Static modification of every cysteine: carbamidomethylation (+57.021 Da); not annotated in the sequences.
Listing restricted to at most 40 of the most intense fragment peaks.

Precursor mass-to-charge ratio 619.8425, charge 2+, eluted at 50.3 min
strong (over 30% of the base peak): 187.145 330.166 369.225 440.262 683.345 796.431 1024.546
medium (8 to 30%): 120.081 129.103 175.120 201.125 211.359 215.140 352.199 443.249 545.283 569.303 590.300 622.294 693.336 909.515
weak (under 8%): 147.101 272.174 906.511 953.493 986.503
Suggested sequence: TLDLLNEAPPR
Estimated confidence: 99%
Not ruled out: none close
Calculated mass: 1237.6667 Da
Intensity explained: 81%
Backbone bonds with an ion: 9 of 10
Organism: Brucella abortus
Stretches of unproven order: T1-L2
Peak identities: 175.120 y1 | 187.145 a2 | 215.140 b2 | 272.174 y2 | 330.166 b3 | 352.199 y3-NH3 | 369.225 y3 | 440.262 y4 | 443.249 b4 | 569.303 y5 | 683.345 y6 | 796.431 y7 | 909.515 y8 | 1024.546 y9

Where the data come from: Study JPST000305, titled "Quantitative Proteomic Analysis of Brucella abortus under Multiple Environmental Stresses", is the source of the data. The biological source of the sample is Brucella abortus. Digestion was done with trypsin. Tandem mass spectra were obtained on Q Exactive.